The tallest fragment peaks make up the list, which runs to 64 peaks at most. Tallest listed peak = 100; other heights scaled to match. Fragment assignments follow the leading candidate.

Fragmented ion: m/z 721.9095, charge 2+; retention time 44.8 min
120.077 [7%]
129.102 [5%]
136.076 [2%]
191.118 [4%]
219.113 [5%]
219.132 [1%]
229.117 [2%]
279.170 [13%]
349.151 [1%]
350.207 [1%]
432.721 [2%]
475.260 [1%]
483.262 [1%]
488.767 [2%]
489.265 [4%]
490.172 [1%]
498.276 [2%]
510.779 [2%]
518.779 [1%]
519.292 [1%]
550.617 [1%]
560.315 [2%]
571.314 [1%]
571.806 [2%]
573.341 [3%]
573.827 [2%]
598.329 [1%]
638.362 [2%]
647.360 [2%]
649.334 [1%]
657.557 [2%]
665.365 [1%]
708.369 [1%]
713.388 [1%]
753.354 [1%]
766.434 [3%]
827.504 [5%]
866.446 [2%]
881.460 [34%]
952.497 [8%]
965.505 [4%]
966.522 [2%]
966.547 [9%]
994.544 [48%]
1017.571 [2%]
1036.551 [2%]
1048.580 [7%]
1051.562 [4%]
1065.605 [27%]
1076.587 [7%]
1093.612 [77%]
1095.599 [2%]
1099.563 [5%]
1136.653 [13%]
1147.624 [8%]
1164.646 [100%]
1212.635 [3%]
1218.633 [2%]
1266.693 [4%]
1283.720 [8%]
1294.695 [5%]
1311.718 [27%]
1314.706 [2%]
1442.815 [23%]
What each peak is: 279.170 (y2 +FL), 350.207 (y3 +A), 1314.706 (y11), 766.434 (b6), 881.460 (b7 +D), 994.544 (b8 +L), 1093.612 (b9 +V), 1164.646 (b10 +A), 1311.718 (b11 +F), 432.721 (b7-NH3 2+), 488.767 (b8-H2O 2+), 489.265 (b8-NH3 2+), 1076.587 (b9-NH3), 1147.624 (b10-NH3), 573.827 (b10-H2O 2+), 1294.695 (b11-NH3), 647.360 (b11-H2O 2+), 966.547 (a8), 1136.653 (a10), 1283.720 (a11), 713.388 (parent-NH3 2+), 1442.815 (parent), 191.118 (int(AF-CO)), 219.113 (int(AF)), 229.117 (int(DL))
Top hit: KPRQQQDLVAFL
Confidence in the match: near certain
Next best: -
Modified residues: none; Chemical formula: C65H107N19O18; Calculated monoisotopic mass: 1441.8041 Da; Precursor mass error: +0.2 ppm; Cleavages seen: 7 of 11; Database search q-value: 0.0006; Source protein: Gasdermin-E (GSDME, O60443); Taxon: Homo sapiens

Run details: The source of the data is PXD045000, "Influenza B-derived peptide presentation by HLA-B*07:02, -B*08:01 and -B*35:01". Species sampled: Homo sapiens. Conditions of this sample: strain: C1R.B*07:02; material: B-lymphoblastoid cells; genotype: transfected with HLA-B*07:02; treatment: uninfected; extract: HLA class I peptides immunopurified with W6/32 antibody; fraction: pool 8. Was there a digestion step? No, the peptides were measured without protease treatment. Spectra from Q Exactive.